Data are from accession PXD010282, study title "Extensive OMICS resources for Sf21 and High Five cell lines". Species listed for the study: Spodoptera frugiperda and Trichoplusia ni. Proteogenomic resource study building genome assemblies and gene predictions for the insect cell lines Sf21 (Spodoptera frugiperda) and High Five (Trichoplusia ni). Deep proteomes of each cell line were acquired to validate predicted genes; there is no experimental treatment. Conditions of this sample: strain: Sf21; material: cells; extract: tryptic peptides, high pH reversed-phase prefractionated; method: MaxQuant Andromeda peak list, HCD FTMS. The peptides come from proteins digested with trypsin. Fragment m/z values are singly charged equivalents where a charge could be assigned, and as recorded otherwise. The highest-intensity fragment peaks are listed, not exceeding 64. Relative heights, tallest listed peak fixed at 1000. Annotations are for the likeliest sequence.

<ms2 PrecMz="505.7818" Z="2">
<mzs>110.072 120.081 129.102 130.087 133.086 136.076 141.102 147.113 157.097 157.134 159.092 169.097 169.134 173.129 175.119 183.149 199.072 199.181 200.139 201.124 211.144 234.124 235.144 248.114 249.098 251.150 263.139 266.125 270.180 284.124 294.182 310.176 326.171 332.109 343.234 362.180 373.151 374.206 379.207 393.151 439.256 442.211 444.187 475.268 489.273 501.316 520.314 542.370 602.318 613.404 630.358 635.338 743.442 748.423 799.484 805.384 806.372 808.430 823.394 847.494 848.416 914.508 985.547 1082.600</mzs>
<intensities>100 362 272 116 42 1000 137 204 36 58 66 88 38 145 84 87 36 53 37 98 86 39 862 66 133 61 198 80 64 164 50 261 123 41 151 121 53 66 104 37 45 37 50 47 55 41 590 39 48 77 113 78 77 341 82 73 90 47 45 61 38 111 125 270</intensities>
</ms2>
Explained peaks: 147.113 -> y1 +K, 310.176 -> y2 +Y, 520.314 -> y4 +PI, 635.338 -> y5 +D, 748.423 -> y6 +L, 847.494 -> y7 +V, 263.139 -> b2 +YV, 129.102 -> y1-18, 130.087 -> y1-17, 235.144 -> a2, 183.149 -> int PI-28, 211.144 -> int PI, 326.171 -> int LDP, 374.206 -> int PIY, 439.256 -> int LDPI, 136.076 -> imm(Y)
Peptide matches:
#1 YVLDPIYK (confidence 0.99)
PTMs: none
Chemical formula: C50H75N9O13
Mass error: +0.6 ppm
Backbone bonds with an ion: 6 of 7
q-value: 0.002
Measured neutral mass: 1009.549 Da